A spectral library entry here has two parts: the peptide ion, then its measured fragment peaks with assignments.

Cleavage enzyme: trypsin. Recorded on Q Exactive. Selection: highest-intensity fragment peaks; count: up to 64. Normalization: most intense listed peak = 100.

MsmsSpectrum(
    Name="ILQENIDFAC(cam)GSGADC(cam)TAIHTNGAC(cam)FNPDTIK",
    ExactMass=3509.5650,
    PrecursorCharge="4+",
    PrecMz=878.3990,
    mz=np.array([296.123,305.089,314.134,355.233,361.245,440.212,444.196,459.482,468.206,522.771,523.184,573.324,581.293,583.251,598.319,600.262,687.371,694.378,711.399,737.843,817.690,826.428,830.900,834.427,880.930,902.393,960.445,973.501,994.462,996.460,1009.451,1018.453,1027.508,1044.518,1053.480,1066.485,1073.476,1081.982,1102.537,1125.496,1126.996,1145.500,1154.509,1226.035,1234.528,1237.562,1304.587,1337.620,1388.725,1456.648,1474.655]),
    abundance=np.array([1,1,1,2,4,2,1,1,3,2,1,24,2,2,9,4,14,10,8,9,7,35,3,5,6,6,16,27,19,4,6,47,6,11,11,7,8,71,8,45,7,10,60,10,24,8,8,49,8,8,100]),
    ion=["PDT-H2O internal","C(cam)GS internal","PDT internal","b3","y3","","","","","","","y5","b5-NH3","","b5","","y6","b6-NH3","b6","y13++","","b7","","y7","","","y17++","b8","y8","","y18-NH3++","","b9-NH3","b9","y19++","","y20-NH3++","y20++","","y21++","","y22-NH3++","","","","","","y12","","y13-H2O","y13"]
)
Confidence in the match: 0.99

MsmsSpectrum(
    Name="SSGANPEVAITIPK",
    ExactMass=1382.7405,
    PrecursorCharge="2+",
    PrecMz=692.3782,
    mz=np.array([157.061,214.082,226.156,227.103,232.093,243.108,244.166,275.136,284.088,285.120,303.130,311.099,326.171,329.110,354.140,355.124,357.249,367.236,372.150,381.251,382.137,397.208,399.162,400.147,417.172,458.298,480.247,482.298,484.295,496.276,498.255,510.292,522.293,571.378,593.330,611.339,624.338,642.418,706.411,724.423,741.484,820.454,852.517,870.540,967.581,1081.617]),
    abundance=np.array([1,4,1,2,3,1,10,2,1,1,4,1,3,1,2,2,1,1,4,2,2,5,2,4,4,5,1,2,11,1,1,6,1,4,25,12,1,10,17,6,11,2,1,7,100,15]),
    ion=["b2-H2O","b3-H2O","y2-H2O","PE internal","b3","GAN internal","y2","a4","","b4-H2O","b4","","PEV internal","","","","y3","","","","","PEVA internal","b5-H2O","b5-NH3","b5","y4","","","y9++","","","PEVAI internal","","y5","","PEVAIT internal","","y6","","","y7","","y8-H2O","","y9","y10"]
)
Confidence in the match: 0.99